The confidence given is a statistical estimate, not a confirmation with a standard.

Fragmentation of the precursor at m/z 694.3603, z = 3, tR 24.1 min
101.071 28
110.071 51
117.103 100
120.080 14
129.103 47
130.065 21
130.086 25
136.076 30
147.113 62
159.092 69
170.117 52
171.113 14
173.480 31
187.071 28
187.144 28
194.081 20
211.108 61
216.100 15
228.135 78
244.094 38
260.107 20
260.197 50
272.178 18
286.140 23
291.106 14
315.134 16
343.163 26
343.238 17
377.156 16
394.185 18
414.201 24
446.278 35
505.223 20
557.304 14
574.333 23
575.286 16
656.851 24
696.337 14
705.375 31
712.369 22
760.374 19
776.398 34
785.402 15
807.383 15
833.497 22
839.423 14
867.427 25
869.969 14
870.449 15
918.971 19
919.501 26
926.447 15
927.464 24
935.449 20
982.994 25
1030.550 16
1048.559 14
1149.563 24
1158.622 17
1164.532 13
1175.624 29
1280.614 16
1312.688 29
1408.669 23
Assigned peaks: 101.071 (immonium Q) | 110.071 (immonium H) | 129.103 (y1-H2O) | 130.086 (y1-NH3) | 147.113 (y1) | 159.092 (immonium W) | 171.113 (int AV) | 187.071 (int DA) | 211.108 (b2-NH3) | 216.100 (int QD-CO) | 228.135 (b2) | 244.094 (int QD) | 260.107 (int MQ) | 260.197 (y2) | 286.140 (int DAV) | 343.163 (b3) | 394.185 (int QQH) | 414.201 (b4) | 446.278 (y3) | 557.304 (y4-NH3) | 574.333 (y4) | 656.851 (y9++) | 705.375 (y5) | 712.369 (y10-NH3++) | 776.398 (y11-NH3++) | 869.969 (y13++) | 918.971 (y14-NH3++) | 919.501 (y6) | 927.464 (y14++) | 982.994 (y15-NH3++) | 1030.550 (y7-NH3) | 1175.624 (y8) | 1312.688 (y9)
Peptide call: VQDAVQQHQQK[hydroxyisobutyryl]MQWLK
Posterior probability: 0.90
Could also be: none in contention
Mods: hydroxyisobutyrylation on K11
Formula: C91H145N27O27S
Bond coverage: 11 of 15
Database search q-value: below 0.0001
Protein match: ATPase family AAA domain-containing protein 3A (Atad3a, Q925I1)
Residues: 557-572
Taxon: Mus musculus
Observed mass: 2080.059 Da
Residues whose order the peaks leave open: V1-Q2, V5-Q7

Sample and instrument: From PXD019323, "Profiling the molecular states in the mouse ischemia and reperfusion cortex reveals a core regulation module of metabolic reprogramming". The sample material stems from Mus musculus. The digesting enzyme was trypsin. Precursors were fragmented using HCD; instrument: Q Exactive Plus.